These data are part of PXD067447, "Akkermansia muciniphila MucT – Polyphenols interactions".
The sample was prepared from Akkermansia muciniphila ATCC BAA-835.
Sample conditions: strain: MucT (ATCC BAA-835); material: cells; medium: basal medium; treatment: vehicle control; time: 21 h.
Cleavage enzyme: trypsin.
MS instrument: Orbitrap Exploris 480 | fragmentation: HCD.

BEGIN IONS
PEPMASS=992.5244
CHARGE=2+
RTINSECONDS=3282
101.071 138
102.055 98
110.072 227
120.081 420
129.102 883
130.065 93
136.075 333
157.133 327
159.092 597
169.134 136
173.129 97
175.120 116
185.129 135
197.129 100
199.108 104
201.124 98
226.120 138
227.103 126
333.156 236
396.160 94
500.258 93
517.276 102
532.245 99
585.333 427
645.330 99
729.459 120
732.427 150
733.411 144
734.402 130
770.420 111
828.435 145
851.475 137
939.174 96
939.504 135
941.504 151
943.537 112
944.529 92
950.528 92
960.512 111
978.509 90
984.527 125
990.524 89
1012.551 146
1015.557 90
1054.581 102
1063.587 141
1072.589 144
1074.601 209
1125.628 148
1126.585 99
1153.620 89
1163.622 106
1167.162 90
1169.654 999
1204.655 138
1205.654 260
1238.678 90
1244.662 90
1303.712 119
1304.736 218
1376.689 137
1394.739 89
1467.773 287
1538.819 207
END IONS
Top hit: AFNLAYVMDLIGMKELR, 90%
Chemical formula: C90H146N22O24S2
Theoretical neutral mass: 1983.0322 Da
Bonds covered: 8 of 16
Protein match: Glutaminase (glsA, A0A2N8HE15)
Protein's organism: Akkermansia muciniphila
Stretches of unproven order: A1-N3, D9-I11, G12-L16
Assigned peaks: 120.081 is Imm-F | 136.075 is Imm-Y | 1467.773 is y12 | 1205.654 is y10 | 333.156 is b3 | 1304.736 is y11 | 1074.601 is y9 | 1538.819 is y13 | 733.411 is y6 | 734.402 is y12 2+ | 175.120 is y1 | 517.276 is b5 | 102.055 is Imm-E | 500.258 is b5-NH3